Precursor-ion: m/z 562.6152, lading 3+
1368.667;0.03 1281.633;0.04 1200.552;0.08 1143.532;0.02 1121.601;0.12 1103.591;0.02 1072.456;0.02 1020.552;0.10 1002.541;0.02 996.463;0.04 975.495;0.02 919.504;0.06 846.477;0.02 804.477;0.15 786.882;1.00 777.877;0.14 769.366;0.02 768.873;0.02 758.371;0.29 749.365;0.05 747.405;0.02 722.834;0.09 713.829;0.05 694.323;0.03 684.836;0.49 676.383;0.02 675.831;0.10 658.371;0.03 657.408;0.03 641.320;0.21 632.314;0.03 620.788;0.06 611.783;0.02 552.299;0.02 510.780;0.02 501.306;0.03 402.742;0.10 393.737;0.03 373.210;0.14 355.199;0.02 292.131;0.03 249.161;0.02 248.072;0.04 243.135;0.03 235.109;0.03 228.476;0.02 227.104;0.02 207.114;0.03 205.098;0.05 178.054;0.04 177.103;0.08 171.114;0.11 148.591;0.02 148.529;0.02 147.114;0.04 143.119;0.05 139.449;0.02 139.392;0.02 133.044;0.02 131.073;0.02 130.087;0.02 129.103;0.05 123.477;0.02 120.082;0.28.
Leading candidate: IGFSC(+57.02)TTDFRKPEK (99%)
Modified residues: carbamidomethylation on C5 | Molecular formula: C74H116N20O23S | Calculated monoisotopic mass: 1684.8243 Da | Error: -0.3 ppm | Matched intensity: 84% | Backbone bonds with an ion: 12 of 13
Peak identities:
y1 +K: 147.114
y3 +PE: 373.210
y4 +K: 501.306
y5 +R: 657.408
y6 +F: 804.477
y6++: 402.742
y7 +D: 919.504
y8 +T: 1020.552
y8++: 510.780
y9 +T: 1121.601
y10 +C(+57.02): 1281.633
y10++: 641.320
y11 +S: 1368.667
y11++: 684.836
y12++ +F: 758.371
y13++ +G: 786.882
b2 +IG: 171.114
y1-H2O: 129.103
y1-NH3: 130.087
y3-H2O: 355.199
y6-H2O++: 393.737
y8-H2O: 1002.541
y9-H2O: 1103.591
y9-H2O++: 552.299
y10-H2O++: 632.314
y11-H2O++: 675.831
y12-H2O++: 749.365
y13-H2O++: 777.877
a2: 143.119
internal GF-CO: 177.103
internal GF: 205.098
internal FS-CO: 207.114
internal PE: 227.104
internal FS: 235.109
internal SC(+57.02): 248.072
internal GFS: 292.131
immonium F: 120.082
immonium C(cam): 133.044

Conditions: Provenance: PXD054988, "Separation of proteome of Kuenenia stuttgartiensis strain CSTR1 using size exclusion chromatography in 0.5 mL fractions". The sample material stems from Candidatus Kuenenia stuttgartensis. Sample details: run type: fraction series; strain: CSTR1; material: cell extract; extract: size exclusion fraction F17 (0.5 mL); fraction: F17. Protein cleavage by trypsin. Instrument: Orbitrap Fusion, HCD.